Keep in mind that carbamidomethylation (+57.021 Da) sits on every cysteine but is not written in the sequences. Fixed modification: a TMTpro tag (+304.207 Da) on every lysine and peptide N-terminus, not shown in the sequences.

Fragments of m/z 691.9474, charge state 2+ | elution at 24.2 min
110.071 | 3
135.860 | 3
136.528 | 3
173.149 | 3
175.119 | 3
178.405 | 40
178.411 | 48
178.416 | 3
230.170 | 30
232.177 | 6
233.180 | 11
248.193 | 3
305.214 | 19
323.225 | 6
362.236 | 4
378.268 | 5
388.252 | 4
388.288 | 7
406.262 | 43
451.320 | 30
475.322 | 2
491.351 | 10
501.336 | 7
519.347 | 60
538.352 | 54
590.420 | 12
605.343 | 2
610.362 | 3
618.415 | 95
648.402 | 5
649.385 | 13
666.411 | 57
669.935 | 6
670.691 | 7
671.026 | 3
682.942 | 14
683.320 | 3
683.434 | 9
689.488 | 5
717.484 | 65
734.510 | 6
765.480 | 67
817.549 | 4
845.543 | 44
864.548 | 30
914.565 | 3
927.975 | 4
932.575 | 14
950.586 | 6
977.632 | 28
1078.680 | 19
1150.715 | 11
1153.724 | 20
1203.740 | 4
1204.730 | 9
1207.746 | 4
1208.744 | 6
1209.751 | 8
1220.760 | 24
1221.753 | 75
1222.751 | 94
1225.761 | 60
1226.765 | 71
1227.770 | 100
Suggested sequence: TLVVQSK - 99%
Modifications: only the fixed ones
Formula: C50[13C]14H113N11[15N]4O17
Precursor mass error: +0.9 ppm
Backbone bonds with an ion: 6 of 6
From protein: Nardilysin (NRDC, O43847)
Organism: Homo sapiens
Peptide ends: one end was not made by the enzyme
Fragment annotation:
m/z 305.21: tag ion
m/z 378.27: a1
m/z 406.26: b1
m/z 451.32: y1
m/z 491.35: a2
m/z 501.34: b2-H2O
m/z 519.35: b2
m/z 538.35: y2
m/z 590.42: a3
m/z 618.42: b3
m/z 648.40: y3-H2O
m/z 649.39: y3-NH3
m/z 666.41: y3
m/z 682.94: prec-H2O(2+)
m/z 683.43: prec-NH3(2+)
m/z 689.49: a4
m/z 717.48: b4
m/z 765.48: y4
m/z 817.55: a5
m/z 845.54: b5
m/z 864.55: y5
m/z 914.57: b6-H2O
m/z 932.58: b6
m/z 977.63: y6

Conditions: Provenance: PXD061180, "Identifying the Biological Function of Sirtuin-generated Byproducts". Sample origin: Homo sapiens. The sample: strain: HCT116; material: cell lysate; extract: soluble fraction after 48-58 °C heat gradient; multiplexed treatments: water control, O-acetyl-ADP-ribose, ADP-ribose, nicotinamide, NAD, AMP (1 mM each). Proteolysis was carried out with trypsin. Acquisition details: instrument Orbitrap Fusion Lumos, fragmentation HCD.